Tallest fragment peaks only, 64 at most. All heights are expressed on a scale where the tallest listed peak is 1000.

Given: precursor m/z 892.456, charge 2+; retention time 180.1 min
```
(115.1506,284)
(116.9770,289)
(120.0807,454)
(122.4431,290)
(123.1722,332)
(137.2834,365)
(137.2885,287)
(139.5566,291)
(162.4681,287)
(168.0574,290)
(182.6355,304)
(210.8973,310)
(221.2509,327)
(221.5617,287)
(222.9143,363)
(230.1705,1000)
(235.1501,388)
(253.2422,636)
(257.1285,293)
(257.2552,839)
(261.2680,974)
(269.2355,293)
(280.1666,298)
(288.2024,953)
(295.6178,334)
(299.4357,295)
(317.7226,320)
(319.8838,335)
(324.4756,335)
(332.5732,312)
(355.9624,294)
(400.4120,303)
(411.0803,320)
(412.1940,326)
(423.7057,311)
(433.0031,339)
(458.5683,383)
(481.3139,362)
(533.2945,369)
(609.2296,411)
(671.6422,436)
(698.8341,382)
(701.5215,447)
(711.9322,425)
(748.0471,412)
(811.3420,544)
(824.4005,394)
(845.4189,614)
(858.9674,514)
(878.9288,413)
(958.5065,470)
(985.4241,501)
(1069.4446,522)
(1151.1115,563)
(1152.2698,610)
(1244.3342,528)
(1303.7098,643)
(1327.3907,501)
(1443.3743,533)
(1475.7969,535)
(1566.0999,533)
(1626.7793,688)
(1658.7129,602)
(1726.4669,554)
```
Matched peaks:
120.0807,imm. F
230.1705,cleaved tag
288.2024,y2
845.4189,b6
958.5065,b7
Candidate sequences:
* [TMT6plex]-AQDTAELFFEDIR	probable
Cleavages seen: 3 of 12
Source protein: Long-chain-acyl-CoA dehydrogenase (MGAL_10B011038, A0A8B6FHR5)
Measured neutral mass: 1782.897 Da

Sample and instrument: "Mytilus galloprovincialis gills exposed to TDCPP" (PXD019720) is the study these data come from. The sample comes from Mytilus galloprovincialis. Conditions of this sample: run type: fraction series; material: gills; mixed conditions: control, solvent control (acetone) and TDCPP 10 µg/L at 7 and 28 days; extract: high pH reversed-phase peptide fraction; fraction: fraction 3. The protease used was trypsin. Mass spectrometer: LTQ Orbitrap Elite.